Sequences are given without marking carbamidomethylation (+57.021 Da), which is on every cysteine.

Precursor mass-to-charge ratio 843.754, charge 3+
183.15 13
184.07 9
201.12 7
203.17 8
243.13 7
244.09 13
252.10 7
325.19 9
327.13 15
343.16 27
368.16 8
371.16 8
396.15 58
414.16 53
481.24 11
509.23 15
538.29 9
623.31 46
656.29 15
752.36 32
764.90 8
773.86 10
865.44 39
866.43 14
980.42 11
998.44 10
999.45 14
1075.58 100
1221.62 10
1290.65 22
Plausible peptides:
* [-17.0265]-QTGGSLEDQVIQTNPILEAYGNAK (confidence 90%)
Theoretical neutral mass: 2528.2395 Da
Share of listed intensity explained: 78%
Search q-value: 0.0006
Precursor neutral mass: 2528.240 Da
Peak identities: {"1075.58": "y10", "396.15": "b5-H2O", "414.16": "b5", "623.31": "y6", "865.44": "y8", "752.36": "y7", "343.16": "int(DQV)", "509.23": "b6-H2O", "656.29": "b7", "327.13": "b4", "244.09": "int(DQ)", "980.42": "b10-H2O", "998.44": "b10", "325.19": "int(NPI)", "538.29": "y10^2+", "201.12": "y2-NH3", "243.13": "int(LE)", "252.10": "b3-H2O"}

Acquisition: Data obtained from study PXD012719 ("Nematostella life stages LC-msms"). The origin of the sample is Nematostella vectensis. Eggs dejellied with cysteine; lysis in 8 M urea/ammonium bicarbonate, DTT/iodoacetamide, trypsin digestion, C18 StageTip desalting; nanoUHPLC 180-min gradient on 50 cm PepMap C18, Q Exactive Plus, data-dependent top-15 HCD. Digestion enzyme: trypsin. Peaks come from MaxQuant's processed lists, in which most multiply charged fragments are given as 1+.